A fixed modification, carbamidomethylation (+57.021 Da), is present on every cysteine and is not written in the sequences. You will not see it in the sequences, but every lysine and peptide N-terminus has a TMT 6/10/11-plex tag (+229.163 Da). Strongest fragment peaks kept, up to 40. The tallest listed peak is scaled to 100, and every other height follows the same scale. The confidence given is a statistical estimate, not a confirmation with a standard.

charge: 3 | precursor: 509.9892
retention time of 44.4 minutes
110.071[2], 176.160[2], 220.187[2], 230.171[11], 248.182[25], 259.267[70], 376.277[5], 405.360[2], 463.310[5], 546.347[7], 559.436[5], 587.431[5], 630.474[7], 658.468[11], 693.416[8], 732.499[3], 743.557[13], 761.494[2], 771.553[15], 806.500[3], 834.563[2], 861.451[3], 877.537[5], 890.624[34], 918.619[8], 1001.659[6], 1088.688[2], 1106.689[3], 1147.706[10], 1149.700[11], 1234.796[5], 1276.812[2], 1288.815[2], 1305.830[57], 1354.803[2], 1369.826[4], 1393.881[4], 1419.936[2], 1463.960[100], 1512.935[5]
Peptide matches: {"KALFM[+15.9949]SK": "confident"}
Formula: C62[13C]12H125N12[15N]3O16S
Precursor error: -0.4 ppm
Bond coverage: 6 of 6
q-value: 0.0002
Protein: 6-phosphogluconate dehydrogenase, NADP(+)-dependent, decarboxylating (gndA, P80859)
Protein's organism: Bacillus subtilis
What each peak is: 230.171 (whole tag) | 376.277 (y1) | 463.310 (y2) | 546.347 (y3-CH4SO) | 559.436 (a1) | 587.431 (b1) | 630.474 (a2) | 658.468 (b2) | 693.416 (y4-CH4SO) | 743.557 (a3) | 771.553 (b3) | 806.500 (y5-CH4SO) | 877.537 (y6-CH4SO) | 890.624 (a4) | 918.619 (b4) | 1001.659 (b5-CH4SO) | 1088.688 (b6-CH4SO)

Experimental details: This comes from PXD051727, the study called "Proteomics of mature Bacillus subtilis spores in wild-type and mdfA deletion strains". The sample under study is from Bacillus subtilis PY79. Sample conditions: strain: PY79; material: mature spores; extract: high pH reversed-phase peptide fraction; fraction: 8. Cleavage enzyme: trypsin. The instrument was Orbitrap Fusion.